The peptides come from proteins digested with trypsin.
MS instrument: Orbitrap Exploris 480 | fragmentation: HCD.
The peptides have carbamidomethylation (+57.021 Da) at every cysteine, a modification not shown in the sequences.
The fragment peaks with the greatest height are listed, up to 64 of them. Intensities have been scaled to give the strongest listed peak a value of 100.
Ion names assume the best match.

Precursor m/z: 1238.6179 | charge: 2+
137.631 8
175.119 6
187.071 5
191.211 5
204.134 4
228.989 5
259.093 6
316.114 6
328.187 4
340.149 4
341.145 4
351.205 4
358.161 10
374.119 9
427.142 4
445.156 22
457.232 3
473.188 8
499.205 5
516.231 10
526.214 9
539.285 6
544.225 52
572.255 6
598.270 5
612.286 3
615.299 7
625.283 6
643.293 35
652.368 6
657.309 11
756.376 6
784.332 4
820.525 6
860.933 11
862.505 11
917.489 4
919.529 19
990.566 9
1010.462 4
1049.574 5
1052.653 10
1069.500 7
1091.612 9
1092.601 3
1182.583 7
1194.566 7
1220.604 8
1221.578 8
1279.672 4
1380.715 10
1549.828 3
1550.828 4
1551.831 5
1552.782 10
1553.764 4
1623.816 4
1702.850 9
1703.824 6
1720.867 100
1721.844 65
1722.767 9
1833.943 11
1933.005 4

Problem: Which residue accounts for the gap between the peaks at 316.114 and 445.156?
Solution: The match is glutamate (E): gap 129.042, residue mass 129.043.

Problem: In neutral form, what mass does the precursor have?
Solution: 2475.221 Da, the result of (m/z minus 1.00728) times 2.

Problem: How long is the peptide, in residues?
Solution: Length: 25 residues.

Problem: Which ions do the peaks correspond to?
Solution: y2 +GK = 204.13; y3 +F = 351.21; y5 +ST = 539.29; y6 +L = 652.37; y8 +PI = 862.51; y9 +G = 919.53; y10 +A = 990.57; y11 +T = 1091.61; y13 +GM = 1279.67; y14 +T = 1380.72; y16 +GD = 1552.78; y17 +A = 1623.82; y18 +P = 1720.87; y18++ = 860.93; y19 +I = 1833.94; y19++ = 917.49; y20 +V = 1933.01; b2 +AD = 187.07; b3 +E = 316.11; b4 +E = 445.16; b5 +V = 544.23; b6 +V = 643.29; b7 +I = 756.38; y18-H2O = 1702.85; y18-NH3 = 1703.82; b4-H2O = 427.14; b5-H2O = 526.21; b6-H2O = 625.28; a5 = 516.23; a6 = 615.30; internal EE = 259.09; internal EVV = 328.19; internal EEV-H2O = 340.15; internal PAGD = 341.15; internal EEV = 358.16; internal DEE = 374.12; internal EEVV = 457.23; internal DEEV = 473.19

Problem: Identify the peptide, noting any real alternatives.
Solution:
1. ADEEVVIPAGDTGMTAGPILSTFGK | very high

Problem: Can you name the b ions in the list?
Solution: b2, b3, b4, b5, b6 and b7.